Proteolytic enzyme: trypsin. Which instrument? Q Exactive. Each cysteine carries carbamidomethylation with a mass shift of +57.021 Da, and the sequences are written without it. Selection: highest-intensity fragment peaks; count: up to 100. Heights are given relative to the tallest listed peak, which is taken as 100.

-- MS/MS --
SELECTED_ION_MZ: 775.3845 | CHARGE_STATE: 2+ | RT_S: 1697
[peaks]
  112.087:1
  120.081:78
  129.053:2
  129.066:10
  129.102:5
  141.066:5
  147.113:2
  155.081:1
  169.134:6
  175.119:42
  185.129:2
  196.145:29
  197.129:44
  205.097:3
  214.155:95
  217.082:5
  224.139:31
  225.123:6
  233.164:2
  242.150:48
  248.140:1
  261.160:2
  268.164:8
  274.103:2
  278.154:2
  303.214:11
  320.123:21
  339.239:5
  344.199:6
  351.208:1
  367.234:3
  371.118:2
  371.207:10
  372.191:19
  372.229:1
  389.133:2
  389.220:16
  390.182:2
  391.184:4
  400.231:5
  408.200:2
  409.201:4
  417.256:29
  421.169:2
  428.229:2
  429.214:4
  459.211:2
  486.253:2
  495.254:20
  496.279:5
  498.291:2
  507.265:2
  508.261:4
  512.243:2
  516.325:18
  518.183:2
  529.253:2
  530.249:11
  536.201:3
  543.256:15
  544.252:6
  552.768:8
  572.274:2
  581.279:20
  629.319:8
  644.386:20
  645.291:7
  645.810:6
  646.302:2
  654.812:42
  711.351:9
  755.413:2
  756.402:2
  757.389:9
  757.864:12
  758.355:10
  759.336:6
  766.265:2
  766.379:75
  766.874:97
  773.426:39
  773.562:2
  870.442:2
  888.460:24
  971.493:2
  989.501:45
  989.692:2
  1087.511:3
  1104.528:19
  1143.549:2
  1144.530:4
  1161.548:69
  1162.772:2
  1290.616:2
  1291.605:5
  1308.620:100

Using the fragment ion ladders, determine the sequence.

Precursor record: m/z 775.3845 | charge 2+ | neutral mass 1548.754 Da.

Take water plus a proton (19.018) as the start and read the y series from the C-terminus:
y1 175.119: +156.101 = R
y2 303.214: +128.095 = K
y3 417.256: +114.042 = N
y4 516.325: +99.069 = V
y5 644.386: +128.061 = Q
y6 773.426: +129.040 = E
y7 888.460: +115.034 = D
y8 989.501: +101.041 = T
y9 1104.528: +115.027 = D
y10 1161.548: +57.020 = G
y11 1308.620: +147.072 = F
What remains between the final y ion and the whole peptide (MH+)? 241.14 = a gap that could be L/I + Q

b ladder from the N-terminus, baseline proton = 1.007:
b2 242.150: +241.143 = a gap that could be L/I + Q
b3 389.220: +147.070 = F

What the steps support is [241.143]FGDTDEQVNKR; they leave the rest open.

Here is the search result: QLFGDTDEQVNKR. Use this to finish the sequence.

241.143 = QL (calculated 241.143)
Whole peptide: calculated 1548.753 Da, measured 1548.754.

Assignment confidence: confident, 99%
Interpreted peaks: immonium R-NH3 112.087, immonium F 120.081, y1 175.119, internal FG 205.097, a2 214.155, internal DT 217.082, b2-H2O 224.139, b2-NH3 225.123, internal LF-CO 233.164, b2 242.150, internal LF 261.160, internal GDT 274.103, y2 303.214, internal FGD 320.123, b3-H2O 371.207, b3-NH3 372.191, internal GDTD 389.133, b3 389.220, y3-NH3 400.231, y3 417.256, internal FGDT 421.169, b4-H2O 428.229, b4-NH3 429.214, y8-H2O++ 486.253, y8++ 495.254, y4 516.325, b5-H2O 543.256, y9-NH3++ 544.252, y9++ 552.768, y10-H2O++ 572.274, y10++ 581.279, y5 644.386, b6-NH3 645.291, y11-H2O++ 645.810, y11-NH3++ 646.302, y11++ 654.812, y12++ 711.351, y6-H2O 755.413, y6-NH3 756.402, b7-H2O 759.336, prec-H2O++ 766.379, prec-NH3++ 766.874, y6 773.426, y7-H2O 870.442, y7 888.460, y8-H2O 971.493, y8 989.501, y9-NH3 1087.511, y9 1104.528, y10-H2O 1143.549, y10-NH3 1144.530, y10 1161.548, y11-H2O 1290.616, y11 1308.620